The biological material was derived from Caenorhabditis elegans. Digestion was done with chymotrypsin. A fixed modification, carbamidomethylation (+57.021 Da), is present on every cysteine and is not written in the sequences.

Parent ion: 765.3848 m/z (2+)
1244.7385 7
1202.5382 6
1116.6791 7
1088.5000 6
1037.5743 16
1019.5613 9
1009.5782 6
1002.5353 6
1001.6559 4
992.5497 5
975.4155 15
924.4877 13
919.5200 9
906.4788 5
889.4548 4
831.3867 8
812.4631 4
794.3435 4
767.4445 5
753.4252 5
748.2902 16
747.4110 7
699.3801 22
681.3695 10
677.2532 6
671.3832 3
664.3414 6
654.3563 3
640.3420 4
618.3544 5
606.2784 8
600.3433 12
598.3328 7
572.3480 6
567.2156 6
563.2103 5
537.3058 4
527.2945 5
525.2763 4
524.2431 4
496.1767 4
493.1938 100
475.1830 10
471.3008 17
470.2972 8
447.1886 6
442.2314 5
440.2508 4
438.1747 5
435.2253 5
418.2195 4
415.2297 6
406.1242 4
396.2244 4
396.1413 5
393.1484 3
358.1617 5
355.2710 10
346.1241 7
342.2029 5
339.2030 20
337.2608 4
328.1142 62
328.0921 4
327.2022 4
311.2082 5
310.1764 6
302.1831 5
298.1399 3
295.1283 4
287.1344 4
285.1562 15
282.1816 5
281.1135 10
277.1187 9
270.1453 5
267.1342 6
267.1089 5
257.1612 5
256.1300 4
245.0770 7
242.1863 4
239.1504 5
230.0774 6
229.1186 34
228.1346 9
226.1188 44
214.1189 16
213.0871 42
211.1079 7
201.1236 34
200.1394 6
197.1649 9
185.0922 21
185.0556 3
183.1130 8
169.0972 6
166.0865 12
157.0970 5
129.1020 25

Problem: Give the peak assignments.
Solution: 166.0865 is y1, 281.1135 is y2, 396.1413 is y3, 493.1938 is y4, 606.2784 is y5, 831.3867 is y7, 157.0970 is b2, 285.1562 is b3, 527.2945 is b5, 598.3328 is b6, 699.3801 is b7, 924.4877 is b9, 1037.5743 is b10, 475.1830 is y4-H2O, 396.2244 is b4-NH3, 681.3695 is b7-H2O, 906.4788 is b9-H2O, 1019.5613 is b10-H2O, 129.1020 is a2, 257.1612 is a3, 671.3832 is a7, 1009.5782 is a10, 270.1453 is internal ATP, 287.1344 is internal NAT, 328.1142 is internal PDD, 339.2030 is internal PQI, 415.2297 is internal KNAT, 440.2508 is internal TPQI

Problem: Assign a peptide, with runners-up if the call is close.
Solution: GVQKNATPQIPDDF - 99%

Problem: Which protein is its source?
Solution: ATPase family AAA domain-containing protein 3 (atad-3, Q20748), residues 6 to 19.